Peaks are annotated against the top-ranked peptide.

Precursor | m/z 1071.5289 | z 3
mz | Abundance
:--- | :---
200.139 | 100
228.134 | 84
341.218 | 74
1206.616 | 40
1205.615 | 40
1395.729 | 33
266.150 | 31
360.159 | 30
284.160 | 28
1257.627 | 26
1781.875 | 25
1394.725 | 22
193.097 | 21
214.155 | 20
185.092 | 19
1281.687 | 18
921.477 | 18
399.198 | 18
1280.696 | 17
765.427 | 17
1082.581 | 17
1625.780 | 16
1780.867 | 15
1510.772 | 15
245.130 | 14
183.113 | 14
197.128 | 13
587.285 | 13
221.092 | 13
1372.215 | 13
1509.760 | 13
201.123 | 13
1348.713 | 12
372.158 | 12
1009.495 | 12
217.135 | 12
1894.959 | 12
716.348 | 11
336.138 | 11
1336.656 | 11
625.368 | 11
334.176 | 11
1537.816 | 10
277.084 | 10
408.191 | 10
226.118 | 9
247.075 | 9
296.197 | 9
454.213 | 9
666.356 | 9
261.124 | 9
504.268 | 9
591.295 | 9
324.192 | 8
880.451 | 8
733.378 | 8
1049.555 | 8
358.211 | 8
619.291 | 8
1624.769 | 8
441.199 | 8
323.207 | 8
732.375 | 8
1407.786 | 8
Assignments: 200.139 a(2) | 228.134 b(2) | 266.150 int. PSV-H2O | 284.160 int. PSV | 323.207 b(3)-H2O | 324.192 b(3)-NH3 | 336.138 int. MGF | 341.218 b(3) | 360.159 int. IMD | 441.199 int. PDEV | 504.268 y(4) | 587.285 b(5) | 619.291 y(5) | 716.348 y(6) | 1082.581 y(9) | 1280.696 y(11) | 1394.725 y(12) | 1395.729 y(12) isotope | 1509.760 y(13) | 1510.772 y(13) isotope | 1624.769 y(14) | 1625.780 y(14) isotope | 1780.867 y(16) | 1781.875 y(16) isotope
First choice: NLIMDIPSVMGFLGVDDNPTPLRPDEVEK at M+1
Conf.: doubtful
Other possibilities: NLIMDIPSVMGFLGVDDN[Deamidated]PTPLRPDEVEK (doubtful)

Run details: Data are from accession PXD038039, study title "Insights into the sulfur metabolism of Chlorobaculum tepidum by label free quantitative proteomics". The sample material stems from Chlorobaculum tepidum TLS. The sample: material: whole cell lysate; time: 20 hours post incubation. The proteins were cleaved with trypsin. The fragmentation method was HCD.